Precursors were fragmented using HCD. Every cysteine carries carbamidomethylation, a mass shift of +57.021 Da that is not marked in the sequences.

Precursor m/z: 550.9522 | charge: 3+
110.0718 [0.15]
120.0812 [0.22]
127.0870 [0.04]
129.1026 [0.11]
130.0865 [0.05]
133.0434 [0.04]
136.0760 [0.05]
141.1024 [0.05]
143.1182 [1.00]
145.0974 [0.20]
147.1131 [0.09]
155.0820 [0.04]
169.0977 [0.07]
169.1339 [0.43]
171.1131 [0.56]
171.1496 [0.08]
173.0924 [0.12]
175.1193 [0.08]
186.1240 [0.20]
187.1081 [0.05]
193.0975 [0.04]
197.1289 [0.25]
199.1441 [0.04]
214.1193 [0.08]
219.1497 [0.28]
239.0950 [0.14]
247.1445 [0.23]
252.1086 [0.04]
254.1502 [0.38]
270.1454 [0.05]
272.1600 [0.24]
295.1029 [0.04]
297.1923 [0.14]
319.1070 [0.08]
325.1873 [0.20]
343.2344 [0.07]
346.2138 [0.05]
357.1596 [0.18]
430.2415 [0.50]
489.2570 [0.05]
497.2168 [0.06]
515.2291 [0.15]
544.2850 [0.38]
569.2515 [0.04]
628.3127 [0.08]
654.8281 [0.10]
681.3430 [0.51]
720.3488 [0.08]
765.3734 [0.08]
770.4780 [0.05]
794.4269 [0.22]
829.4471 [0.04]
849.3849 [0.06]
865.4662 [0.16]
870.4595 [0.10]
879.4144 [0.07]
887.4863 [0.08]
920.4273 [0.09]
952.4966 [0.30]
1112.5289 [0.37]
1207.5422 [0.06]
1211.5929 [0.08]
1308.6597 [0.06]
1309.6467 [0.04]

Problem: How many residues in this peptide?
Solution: A total of 16 residues.

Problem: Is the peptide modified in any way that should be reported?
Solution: No modification to report.

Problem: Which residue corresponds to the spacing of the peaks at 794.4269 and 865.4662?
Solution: The spacing of 71.0393 matches alanine (A), whose residue mass is 71.0371.

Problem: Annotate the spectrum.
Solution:
175.1193 y1
430.2415 y4
544.2850 y5
681.3430 y6
794.4269 y7
865.4662 y8
952.4966 y9
1112.5289 y10
1211.5929 y11
1308.6597 y12
654.8281 y12^2
171.1131 b2
272.1600 b3
254.1502 b3-H2O
325.1873 b4-H2O
143.1182 a2
141.1024 internal AP-CO
145.0974 internal TA-CO
155.0820 internal TA-H2O
169.0977 internal AP
169.1339 internal PV-CO
173.0924 internal TA
197.1289 internal PV
252.1086 internal HN
270.1454 internal TAP
319.1070 internal CSA
357.1596 internal PVC
515.2291 internal PVCSA
628.3127 internal PVCSAI
110.0718 Imm-H
133.0434 Imm-C(cam)

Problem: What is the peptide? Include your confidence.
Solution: AVTAPVCSAIHNPTGR, 0.99

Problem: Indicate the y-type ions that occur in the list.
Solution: y1, y4, y5, y6, y7, y8, y9, y10, y11 and y12.

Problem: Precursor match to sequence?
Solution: The deviation from the calculated m/z of 550.9509 is +2.4 ppm.

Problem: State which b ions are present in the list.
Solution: b2 and b3.